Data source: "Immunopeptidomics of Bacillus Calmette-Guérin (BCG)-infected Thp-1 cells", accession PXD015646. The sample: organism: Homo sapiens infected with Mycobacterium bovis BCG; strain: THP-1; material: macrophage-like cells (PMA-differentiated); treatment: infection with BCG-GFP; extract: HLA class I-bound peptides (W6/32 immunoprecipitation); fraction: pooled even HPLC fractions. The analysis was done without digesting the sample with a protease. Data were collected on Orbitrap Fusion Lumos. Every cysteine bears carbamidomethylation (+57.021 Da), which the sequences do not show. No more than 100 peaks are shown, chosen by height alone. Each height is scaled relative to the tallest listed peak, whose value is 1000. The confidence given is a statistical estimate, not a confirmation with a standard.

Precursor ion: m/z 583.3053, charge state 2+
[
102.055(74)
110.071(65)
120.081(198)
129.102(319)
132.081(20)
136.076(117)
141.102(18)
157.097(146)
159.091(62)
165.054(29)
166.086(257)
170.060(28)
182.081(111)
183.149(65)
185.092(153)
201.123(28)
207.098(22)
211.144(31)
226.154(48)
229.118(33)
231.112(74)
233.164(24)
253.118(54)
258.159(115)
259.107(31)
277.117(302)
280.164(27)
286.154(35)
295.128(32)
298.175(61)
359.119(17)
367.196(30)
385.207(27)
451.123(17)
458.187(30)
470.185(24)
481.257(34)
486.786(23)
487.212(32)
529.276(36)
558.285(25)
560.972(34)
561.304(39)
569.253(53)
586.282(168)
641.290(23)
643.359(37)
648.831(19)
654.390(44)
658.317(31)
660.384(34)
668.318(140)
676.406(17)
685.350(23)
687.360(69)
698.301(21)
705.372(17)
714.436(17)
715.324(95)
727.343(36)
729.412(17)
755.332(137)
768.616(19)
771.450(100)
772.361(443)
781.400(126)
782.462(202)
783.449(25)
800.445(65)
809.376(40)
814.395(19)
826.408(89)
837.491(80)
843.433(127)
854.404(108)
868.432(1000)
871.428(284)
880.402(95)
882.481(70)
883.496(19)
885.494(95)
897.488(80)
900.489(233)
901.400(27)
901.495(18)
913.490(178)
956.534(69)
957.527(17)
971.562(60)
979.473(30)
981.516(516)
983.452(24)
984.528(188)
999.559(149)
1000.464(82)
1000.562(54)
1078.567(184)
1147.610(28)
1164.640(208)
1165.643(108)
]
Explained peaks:
868.432,y7
981.516,y8
984.528,b9
1078.567,y9
913.490,b8
185.092,b2
157.097,a2
668.318,y5
781.400,y6
136.076,Imm-Y
182.081,y1
885.494,a8
956.534,a9
298.175,b3
253.118,y2
654.390,b6
367.196,b4-H2O
280.164,b3-H2O
385.207,b4
Putative peptide: SPISIRQMAY (prob. 0.99)
Modifications: none
Monoisotopic mass: 1164.5961 Da
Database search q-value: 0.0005
Protein: Gamma-secretase subunit APH-1A (APH1A, Q96BI3)
Precursor neutral mass: 1164.596 Da